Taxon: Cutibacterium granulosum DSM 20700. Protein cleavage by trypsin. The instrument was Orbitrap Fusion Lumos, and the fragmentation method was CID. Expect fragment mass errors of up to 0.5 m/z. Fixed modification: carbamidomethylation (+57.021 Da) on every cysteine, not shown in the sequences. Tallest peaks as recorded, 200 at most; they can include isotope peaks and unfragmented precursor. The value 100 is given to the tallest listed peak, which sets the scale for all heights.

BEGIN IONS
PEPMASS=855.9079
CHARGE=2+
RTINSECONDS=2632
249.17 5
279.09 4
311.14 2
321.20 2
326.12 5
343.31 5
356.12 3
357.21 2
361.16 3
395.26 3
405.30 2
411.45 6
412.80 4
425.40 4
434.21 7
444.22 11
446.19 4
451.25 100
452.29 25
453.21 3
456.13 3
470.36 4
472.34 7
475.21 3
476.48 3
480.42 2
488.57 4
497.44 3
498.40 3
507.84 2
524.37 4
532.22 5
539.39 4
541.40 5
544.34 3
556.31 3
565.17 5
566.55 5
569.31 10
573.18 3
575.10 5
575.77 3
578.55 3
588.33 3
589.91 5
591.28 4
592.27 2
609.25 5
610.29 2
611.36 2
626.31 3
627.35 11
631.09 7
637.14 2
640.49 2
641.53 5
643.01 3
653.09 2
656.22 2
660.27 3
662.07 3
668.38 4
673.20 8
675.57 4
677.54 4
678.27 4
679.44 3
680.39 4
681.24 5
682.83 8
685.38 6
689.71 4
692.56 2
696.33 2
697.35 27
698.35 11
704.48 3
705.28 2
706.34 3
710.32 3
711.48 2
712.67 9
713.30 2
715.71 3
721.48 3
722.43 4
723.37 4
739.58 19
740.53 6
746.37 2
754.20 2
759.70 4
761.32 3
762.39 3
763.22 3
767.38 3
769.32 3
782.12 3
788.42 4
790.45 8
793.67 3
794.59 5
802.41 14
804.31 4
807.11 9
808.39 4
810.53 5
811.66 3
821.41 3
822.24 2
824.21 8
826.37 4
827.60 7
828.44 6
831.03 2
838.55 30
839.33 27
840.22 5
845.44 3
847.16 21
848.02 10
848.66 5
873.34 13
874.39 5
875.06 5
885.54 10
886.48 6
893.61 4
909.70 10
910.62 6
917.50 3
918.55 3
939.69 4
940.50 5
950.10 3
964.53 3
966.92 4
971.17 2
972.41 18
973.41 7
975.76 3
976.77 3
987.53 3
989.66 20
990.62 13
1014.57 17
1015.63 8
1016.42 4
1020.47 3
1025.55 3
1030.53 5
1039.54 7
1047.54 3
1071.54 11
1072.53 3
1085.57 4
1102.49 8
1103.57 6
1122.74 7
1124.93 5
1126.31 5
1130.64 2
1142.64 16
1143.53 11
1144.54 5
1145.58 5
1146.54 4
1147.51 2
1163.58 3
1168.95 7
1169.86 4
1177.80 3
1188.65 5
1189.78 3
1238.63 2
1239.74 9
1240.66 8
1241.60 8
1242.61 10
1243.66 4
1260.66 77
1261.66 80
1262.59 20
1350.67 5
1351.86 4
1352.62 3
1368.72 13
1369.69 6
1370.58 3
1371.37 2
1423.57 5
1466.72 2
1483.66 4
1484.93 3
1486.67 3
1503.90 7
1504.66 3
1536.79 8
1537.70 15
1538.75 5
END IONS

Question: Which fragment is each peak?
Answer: 451.25: y3 | 697.35: y5 | 989.66: y7 | 1239.74: y9 | 1368.72: y10 | 343.31: b2 | 472.34: b3 | 722.43: b5 | 885.54: b6 | 1014.57: b7 | 1260.66: b9 | 712.67: b10^2+ | 1536.79: b11 | 972.41: y7-NH3 | 704.48: b5-H2O | 1242.61: b9-H2O | 444.22: a3 | 847.16: parent-H2O^2+ | 452.29: y3 isotope | 698.35: y5 isotope | 886.48: b6 isotope | 973.41: y7-NH3 isotope | 990.62: y7 isotope | 1015.63: b7 isotope | 1240.66: y9 isotope | 1369.69: y10 isotope

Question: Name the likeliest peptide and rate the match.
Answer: WREHLYEMDYLR
Probability correct: 99%
Competing matches: none found